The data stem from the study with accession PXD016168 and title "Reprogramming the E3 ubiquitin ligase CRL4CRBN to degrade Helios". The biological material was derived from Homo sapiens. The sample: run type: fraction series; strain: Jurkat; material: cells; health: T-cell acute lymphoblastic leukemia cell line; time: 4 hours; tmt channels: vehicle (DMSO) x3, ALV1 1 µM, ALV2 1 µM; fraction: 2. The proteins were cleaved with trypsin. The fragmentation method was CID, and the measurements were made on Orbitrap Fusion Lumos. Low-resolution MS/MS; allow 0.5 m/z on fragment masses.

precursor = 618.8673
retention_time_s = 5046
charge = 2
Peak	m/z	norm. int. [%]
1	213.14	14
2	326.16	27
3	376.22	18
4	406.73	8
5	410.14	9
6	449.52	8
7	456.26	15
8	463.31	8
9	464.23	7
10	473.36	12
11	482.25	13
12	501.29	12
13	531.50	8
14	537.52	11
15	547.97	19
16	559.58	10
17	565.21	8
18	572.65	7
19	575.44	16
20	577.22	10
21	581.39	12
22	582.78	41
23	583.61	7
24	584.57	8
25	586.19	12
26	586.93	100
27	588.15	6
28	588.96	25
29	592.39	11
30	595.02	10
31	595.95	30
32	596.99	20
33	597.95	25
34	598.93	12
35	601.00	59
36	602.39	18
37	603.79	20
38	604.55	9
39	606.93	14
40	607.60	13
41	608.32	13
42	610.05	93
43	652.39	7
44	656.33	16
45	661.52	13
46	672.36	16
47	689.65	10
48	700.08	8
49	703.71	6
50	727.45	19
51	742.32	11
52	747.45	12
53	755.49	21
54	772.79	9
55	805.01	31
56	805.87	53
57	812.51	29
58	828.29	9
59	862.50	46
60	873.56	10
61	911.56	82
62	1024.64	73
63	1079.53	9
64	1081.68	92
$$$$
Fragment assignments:
y2: 213.14
y3: 326.16
y5: 482.25
y6: 581.39
parent-H2O++: 610.05
b4: 656.33
a5: 727.45
b5: 755.49
b6: 812.51
b7: 911.56
b8: 1024.64
b9: 1081.68
Possible peptides:
1) (tmt)-VNVNVGVLGH, very high
Modified residues: a TMT 6/10/11-plex tag on the N-terminus | Formula: C52[13C]4H94N15[15N]O15 | Calculated monoisotopic mass: 1235.7189 Da | Share of listed intensity explained: 35% | Backbone bonds with an ion: 6 of 9 | Protein match: Selenocysteine-specific elongation factor (EEFSEC, P57772) | Organism: Homo sapiens